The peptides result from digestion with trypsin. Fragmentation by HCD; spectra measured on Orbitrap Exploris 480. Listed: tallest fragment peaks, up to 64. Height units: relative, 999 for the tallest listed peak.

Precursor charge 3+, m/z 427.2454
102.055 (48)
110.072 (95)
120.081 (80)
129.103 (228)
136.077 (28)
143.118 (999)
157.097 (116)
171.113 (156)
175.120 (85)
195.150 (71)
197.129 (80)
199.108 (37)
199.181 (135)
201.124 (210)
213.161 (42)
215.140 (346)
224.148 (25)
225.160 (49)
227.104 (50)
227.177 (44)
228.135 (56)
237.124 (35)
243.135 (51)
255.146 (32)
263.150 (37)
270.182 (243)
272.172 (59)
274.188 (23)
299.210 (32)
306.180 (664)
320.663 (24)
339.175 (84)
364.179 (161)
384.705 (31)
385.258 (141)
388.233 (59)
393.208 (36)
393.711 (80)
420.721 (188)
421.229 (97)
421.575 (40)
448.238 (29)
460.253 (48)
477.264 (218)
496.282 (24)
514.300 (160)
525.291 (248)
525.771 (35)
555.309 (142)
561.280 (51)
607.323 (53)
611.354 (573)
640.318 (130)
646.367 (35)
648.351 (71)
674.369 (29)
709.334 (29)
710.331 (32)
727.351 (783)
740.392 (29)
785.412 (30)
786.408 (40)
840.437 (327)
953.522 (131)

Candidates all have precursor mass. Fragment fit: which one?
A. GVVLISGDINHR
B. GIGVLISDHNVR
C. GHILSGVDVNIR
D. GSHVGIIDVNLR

The answer is B. Matched ions (b and y): 2 for A, 16 for B, 1 for C and 1 for D.

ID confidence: 0.99
Peak identities: 110.07 [Imm-H], 129.10 [internal GV-CO], 143.12 [a2], 157.10 [internal GV], 171.11 [b2], 175.12 [y1], 199.18 [internal LI-CO], 201.12 [internal IS], 213.16 [internal VL], 227.18 [internal LI], 228.14 [b3], 263.15 [y4^2], 270.18 [internal IGV], 274.19 [y2], 320.66 [y5^2], 364.18 [y6^2], 388.23 [y3], 420.72 [y7^2], 477.26 [y8^2], 525.29 [y4], 555.31 [y10^2], 640.32 [y5], 709.33 [y6-H2O], 710.33 [y6-NH3], 727.35 [y6], 840.44 [y7], 953.52 [y8]